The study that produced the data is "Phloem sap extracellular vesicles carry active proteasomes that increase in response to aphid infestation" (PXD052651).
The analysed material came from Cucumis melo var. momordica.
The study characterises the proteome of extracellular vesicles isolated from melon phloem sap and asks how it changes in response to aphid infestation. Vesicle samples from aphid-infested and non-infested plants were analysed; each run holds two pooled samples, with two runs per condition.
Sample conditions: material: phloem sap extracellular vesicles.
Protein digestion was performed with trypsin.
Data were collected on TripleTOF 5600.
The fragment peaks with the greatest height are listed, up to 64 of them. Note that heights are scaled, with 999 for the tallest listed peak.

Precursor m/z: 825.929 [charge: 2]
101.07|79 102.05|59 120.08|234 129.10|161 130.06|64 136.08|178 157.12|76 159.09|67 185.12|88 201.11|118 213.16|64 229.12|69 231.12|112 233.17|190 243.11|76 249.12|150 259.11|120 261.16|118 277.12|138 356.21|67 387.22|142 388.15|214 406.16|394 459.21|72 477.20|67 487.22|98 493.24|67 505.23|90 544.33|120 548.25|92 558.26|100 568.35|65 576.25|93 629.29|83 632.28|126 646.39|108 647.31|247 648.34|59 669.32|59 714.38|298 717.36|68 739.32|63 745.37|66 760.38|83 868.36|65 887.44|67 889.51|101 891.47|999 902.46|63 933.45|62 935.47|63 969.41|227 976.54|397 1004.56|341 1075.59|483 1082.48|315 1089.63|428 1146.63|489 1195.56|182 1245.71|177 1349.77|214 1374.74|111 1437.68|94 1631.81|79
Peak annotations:
  544.33 y4
  891.47 y7 +PSY
  1004.56 y8 +L
  1075.59 y9 +A
  1146.63 y10 +A
  1245.71 y11 +V
  1374.74 y12 +E
  277.12 b2 +EF
  406.16 b3 +E
  505.23 b4 +V
  647.31 b6 +AA
  760.38 b7 +L
  129.10 y1-18
  259.11 b2-18
  388.15 b3-18
  487.22 b4-18
  558.26 b5-18
  629.29 b6-18
  102.05 a1
  249.12 a2
  632.28 PSYHF internal
  745.37 PSYHFL internal
  120.08 imm(F)
  136.08 imm(Y)
Matches:
1. EFEVAALPSYHFLK	confident
Modified residues: none; Calculated monoisotopic mass: 1649.8453 Da; Share of listed intensity explained: 52%; Bonds covered: 7 of 13; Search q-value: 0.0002; Measured neutral mass: 1649.843 Da; Order not fixed by the main ion series: E1-F2, P8-Y10, H11-K14